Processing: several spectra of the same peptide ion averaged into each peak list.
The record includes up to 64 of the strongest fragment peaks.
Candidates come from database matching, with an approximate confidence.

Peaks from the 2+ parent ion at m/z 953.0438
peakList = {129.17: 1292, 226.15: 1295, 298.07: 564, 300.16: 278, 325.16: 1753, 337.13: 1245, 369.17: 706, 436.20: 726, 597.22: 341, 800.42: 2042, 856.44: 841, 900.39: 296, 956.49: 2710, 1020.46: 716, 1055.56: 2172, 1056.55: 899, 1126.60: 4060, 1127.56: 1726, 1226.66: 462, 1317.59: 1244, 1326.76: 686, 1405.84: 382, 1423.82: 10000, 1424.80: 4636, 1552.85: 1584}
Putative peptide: PGVVEPTVAVTPANVTVVR
Posterior probability: 90%
PTMs: none | Formula: C85H145N23O26 | Share of listed intensity explained: 75% | Residues whose order the peaks leave open: P1-V4, T7-V8, T11-R19
Fragment annotation: [(226.15, "a3"), (325.16, "a4"), (956.49, "y9"), (1055.56, "y10"), (1056.55, "y10 M+1"), (1126.60, "y11"), (1127.56, "y11 M+1"), (1326.76, "y13"), (1405.84, "y14-H2O"), (1423.82, "y14"), (1424.80, "y14 M+1"), (1552.85, "y15")]

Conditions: The sample material stems from Zea mays. Fragmentation was done with HCD. Fragment tolerance: 0.5 m/z.